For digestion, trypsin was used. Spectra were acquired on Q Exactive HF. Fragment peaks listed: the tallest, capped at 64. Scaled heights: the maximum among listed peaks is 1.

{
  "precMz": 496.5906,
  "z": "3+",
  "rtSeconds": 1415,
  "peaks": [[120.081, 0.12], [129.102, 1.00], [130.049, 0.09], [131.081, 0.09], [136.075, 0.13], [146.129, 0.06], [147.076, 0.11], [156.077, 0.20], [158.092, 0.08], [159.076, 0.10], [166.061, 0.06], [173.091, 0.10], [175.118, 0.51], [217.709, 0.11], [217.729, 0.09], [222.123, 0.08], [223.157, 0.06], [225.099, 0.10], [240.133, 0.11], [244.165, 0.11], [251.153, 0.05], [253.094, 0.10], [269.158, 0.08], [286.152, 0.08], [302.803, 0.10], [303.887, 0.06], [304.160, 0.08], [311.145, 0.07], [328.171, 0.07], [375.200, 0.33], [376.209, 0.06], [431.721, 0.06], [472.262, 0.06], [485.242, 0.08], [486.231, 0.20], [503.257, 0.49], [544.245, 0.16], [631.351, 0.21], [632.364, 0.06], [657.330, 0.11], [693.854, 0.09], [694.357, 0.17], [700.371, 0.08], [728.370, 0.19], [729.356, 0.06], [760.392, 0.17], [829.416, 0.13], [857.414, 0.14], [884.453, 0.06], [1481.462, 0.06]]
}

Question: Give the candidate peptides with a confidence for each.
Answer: TGGGRDLAEKQAER (0.99)

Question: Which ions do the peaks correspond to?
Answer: y1 175.118; y2 304.160; y3 375.200; y4 503.257; y5 631.351; y6 760.392; y13++ 693.854; b2 159.076; b6 544.245; b7 657.330; b8 728.370; b9 857.414; y1-NH3 158.092; y2-H2O 286.152; y4-H2O 485.242; y4-NH3 486.231; a2 131.081; a8 700.371; a9 829.416; int. GGGR 328.171

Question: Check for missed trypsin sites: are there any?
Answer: Count: 2. Location: after R5 and K10.